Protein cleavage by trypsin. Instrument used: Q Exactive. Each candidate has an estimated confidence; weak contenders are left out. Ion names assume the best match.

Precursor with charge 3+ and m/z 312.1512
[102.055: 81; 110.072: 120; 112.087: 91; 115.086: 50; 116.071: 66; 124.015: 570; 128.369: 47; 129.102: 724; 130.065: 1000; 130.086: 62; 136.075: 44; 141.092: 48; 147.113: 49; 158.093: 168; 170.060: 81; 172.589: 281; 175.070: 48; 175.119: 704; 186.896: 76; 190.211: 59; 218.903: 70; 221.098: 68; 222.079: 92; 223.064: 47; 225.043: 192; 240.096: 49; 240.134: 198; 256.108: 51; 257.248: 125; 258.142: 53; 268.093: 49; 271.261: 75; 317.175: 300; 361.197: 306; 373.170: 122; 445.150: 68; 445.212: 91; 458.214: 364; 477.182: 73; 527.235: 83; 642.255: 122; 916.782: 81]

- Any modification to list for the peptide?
  No modifications to list.

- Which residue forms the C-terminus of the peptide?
  Arginine, symbol R.

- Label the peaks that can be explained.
  175.119 → y1 +R
361.197 → y2 +W
258.142 → b2 +KE
373.170 → b3 +D
158.093 → y1-NH3
172.589 → y2-NH3^2+
458.214 → y3-NH3
240.134 → b2-H2O
102.055 → E immonium
112.087 → R-NH3 immonium

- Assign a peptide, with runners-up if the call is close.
  KEDSNWR [95%]

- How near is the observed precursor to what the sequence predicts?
  The computed m/z is 312.1508; the error is therefore +1.4 ppm.

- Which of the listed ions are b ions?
  b2 and b3.